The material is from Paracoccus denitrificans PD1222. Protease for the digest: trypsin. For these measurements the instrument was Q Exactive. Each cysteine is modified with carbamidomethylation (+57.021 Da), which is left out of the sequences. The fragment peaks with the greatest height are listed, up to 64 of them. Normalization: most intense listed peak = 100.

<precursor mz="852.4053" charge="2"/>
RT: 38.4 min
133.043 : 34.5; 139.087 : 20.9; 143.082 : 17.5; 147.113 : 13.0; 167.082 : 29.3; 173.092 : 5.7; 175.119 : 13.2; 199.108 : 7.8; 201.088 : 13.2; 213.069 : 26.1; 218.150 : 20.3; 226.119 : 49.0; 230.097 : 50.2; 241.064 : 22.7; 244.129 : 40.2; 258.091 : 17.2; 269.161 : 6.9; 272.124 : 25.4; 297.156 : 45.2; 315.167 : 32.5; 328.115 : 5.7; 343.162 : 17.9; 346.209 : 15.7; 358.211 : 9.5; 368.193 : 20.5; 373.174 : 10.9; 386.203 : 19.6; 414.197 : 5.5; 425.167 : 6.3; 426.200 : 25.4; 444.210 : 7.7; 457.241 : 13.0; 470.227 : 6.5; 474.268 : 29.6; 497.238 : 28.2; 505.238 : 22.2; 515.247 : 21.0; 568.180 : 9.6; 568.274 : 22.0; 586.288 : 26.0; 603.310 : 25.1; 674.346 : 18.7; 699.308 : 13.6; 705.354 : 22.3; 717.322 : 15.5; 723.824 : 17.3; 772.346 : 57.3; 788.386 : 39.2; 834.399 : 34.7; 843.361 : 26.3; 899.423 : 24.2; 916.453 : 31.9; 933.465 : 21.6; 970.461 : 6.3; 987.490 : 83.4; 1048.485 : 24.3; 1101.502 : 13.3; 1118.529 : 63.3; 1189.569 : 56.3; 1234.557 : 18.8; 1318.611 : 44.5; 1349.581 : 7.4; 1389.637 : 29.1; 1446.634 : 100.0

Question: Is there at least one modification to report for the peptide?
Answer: No, nothing to report.

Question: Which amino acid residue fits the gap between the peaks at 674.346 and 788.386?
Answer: The separation is 114.040, consistent with asparagine (N) at residue mass 114.043.

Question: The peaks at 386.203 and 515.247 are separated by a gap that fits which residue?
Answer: Difference 129.044, in line with glutamate (E) (residue mass 129.043).

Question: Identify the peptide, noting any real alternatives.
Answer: AATAAEAMAQNAEQQAK
Posterior probability: 0.99

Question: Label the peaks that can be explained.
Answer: {"147.11": "y1", "218.15": "y2", "346.21": "y3", "474.27": "y4", "603.31": "y5", "674.35": "y6", "788.39": "y7", "916.45": "y8", "987.49": "y9", "1118.53": "y10", "1189.57": "y11", "1318.61": "y12", "1389.64": "y13", "143.08": "b2", "244.13": "b3", "315.17": "b4", "386.20": "b5", "515.25": "b6", "586.29": "b7", "717.32": "b8", "1101.50": "b12", "457.24": "y4-NH3", "899.42": "y8-NH3", "970.46": "y9-NH3", "226.12": "b3-H2O", "297.16": "b4-H2O", "368.19": "b5-H2O", "497.24": "b6-H2O", "568.27": "b7-H2O", "699.31": "b8-H2O", "358.21": "a5", "173.09": "AT internal", "201.09": "AE internal", "272.12": "AAE internal", "343.16": "AAEA internal", "373.17": "TAAE internal"}
Probable second peptide in the scan: CPPDDADVESLSGGER, charge 2, m/z 852.36; its peaks: y1 175.12, b2 258.09, y5 505.24, y7 705.35, y8 834.40, y9 933.47, y12 1234.56, y13 1349.58, y14 1446.63